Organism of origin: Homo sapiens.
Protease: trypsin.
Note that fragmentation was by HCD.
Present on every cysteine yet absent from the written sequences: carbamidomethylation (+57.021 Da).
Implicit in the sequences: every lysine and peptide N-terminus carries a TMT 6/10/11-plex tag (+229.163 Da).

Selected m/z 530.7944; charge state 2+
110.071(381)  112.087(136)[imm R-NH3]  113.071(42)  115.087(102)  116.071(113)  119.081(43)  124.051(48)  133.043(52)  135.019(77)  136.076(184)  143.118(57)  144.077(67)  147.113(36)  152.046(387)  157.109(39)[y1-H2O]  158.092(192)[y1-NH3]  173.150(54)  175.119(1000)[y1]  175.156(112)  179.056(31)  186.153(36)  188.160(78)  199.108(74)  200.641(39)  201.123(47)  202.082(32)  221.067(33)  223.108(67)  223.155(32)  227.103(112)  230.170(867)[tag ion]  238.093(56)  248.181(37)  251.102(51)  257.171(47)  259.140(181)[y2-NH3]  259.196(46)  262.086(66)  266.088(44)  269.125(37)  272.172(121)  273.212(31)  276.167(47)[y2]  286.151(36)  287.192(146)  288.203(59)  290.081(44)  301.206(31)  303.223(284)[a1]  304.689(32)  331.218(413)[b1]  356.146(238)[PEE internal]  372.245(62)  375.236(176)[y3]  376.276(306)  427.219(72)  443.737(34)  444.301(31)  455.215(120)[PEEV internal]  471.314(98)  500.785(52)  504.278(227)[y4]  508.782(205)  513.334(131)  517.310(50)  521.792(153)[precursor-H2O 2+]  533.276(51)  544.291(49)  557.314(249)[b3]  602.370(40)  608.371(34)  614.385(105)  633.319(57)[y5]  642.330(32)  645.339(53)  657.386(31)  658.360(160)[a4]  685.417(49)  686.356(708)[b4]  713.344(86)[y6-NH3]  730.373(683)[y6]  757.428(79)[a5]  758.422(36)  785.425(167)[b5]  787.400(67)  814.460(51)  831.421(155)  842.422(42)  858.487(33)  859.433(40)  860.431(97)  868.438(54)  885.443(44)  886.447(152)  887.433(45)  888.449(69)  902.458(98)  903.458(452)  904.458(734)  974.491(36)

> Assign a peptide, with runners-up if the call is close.
* TPEEVTR (prob. 99%)